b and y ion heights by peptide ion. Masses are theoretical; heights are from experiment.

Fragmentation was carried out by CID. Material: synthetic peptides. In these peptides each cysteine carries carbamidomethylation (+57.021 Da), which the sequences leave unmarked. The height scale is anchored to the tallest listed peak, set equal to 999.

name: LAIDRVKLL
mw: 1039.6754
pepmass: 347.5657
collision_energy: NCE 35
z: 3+
mz_array: [132.102, 185.128, 187.144, 245.186, 285.174, 298.213, 314.729, 334.708, 372.242, 373.281, 398.756, 413.239, 428.784, 455.298, 464.303, 472.349, 668.409, 743.477, 796.504]
intensity_array: [2, 124, 1, 6, 1, 2, 18, 1, 31, 2, 10, 1, 999, 18, 635, 1, 1, 2, 1]
annotation: ["y1", "b2", "y3++", "y2", "b5++", "b3", "y5++", "b6++", "y6++", "y3", "b7++", "b4", "y7++", "b8++", "y8++", "y4", "b6", "y6", "b7"]

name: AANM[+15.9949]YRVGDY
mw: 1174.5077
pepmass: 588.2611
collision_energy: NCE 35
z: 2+
mz_array: [182.081, 257.124, 297.108, 305.153, 354.130, 362.166, 404.160, 411.700, 440.211, 453.198, 460.203, 497.724, 517.224, 552.743, 567.223, 609.299, 723.324, 772.362, 822.393, 879.414, 919.398, 994.441, 1033.441, 1104.478]
intensity_array: [98, 46, 129, 1, 92, 13, 156, 21, 19, 415, 21, 637, 999, 129, 98, 330, 582, 460, 279, 126, 123, 130, 106, 4]
annotation: ["y1", "b3", "y2", "y5++", "y3", "b6++", "b4", "b7++", "b8++", "y4", "y7++", "b9++", "y8++", "y9++", "b5", "y5", "b6", "y6", "b7", "b8", "y7", "b9", "y8", "y9"]

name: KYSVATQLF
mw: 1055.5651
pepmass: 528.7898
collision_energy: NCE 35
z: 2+
mz_array: [166.086, 239.637, 275.155, 279.170, 292.166, 325.679, 379.198, 389.708, 407.229, 446.250, 478.266, 508.277, 549.303, 579.314, 650.351, 678.382, 765.414, 778.409, 891.493, 928.477]
intensity_array: [291, 1, 3, 230, 34, 7, 64, 110, 155, 584, 285, 213, 272, 172, 236, 60, 38, 548, 999, 5]
annotation: ["y1", "b4++", "b5++", "y2", "b2", "b6++", "b3", "b7++", "y3", "b8++", "b4", "y4", "b5", "y5", "b6", "y6", "y7", "b7", "b8", "y8"]

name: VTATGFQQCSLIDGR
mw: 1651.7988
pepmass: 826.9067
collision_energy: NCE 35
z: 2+
mz_array: [232.140, 272.160, 347.167, 373.208, 430.230, 460.251, 474.732, 538.761, 573.336, 577.298, 612.296, 640.806, 660.367, 691.330, 705.357, 726.849, 777.372, 820.398, 833.415, 948.457, 993.446, 1076.515, 1080.478, 1193.562, 1223.584, 1280.605, 1306.646, 1381.653, 1421.673, 1452.690, 1478.694, 1553.738]
intensity_array: [77, 11, 609, 84, 49, 544, 2, 46, 243, 119, 54, 40, 518, 882, 215, 999, 210, 324, 30, 905, 146, 862, 69, 197, 343, 697, 409, 139, 256, 81, 25, 5]
annotation: ["y2", "b3", "y3", "b4", "b5", "y4", "y8++", "y9++", "y5", "b6", "y10++", "y11++", "y6", "y12++", "b7", "y13++", "y14++", "y7", "b8", "y8", "b9", "y9", "b10", "b11", "y10", "y11", "b12", "y12", "b13", "y13", "b14", "y14"]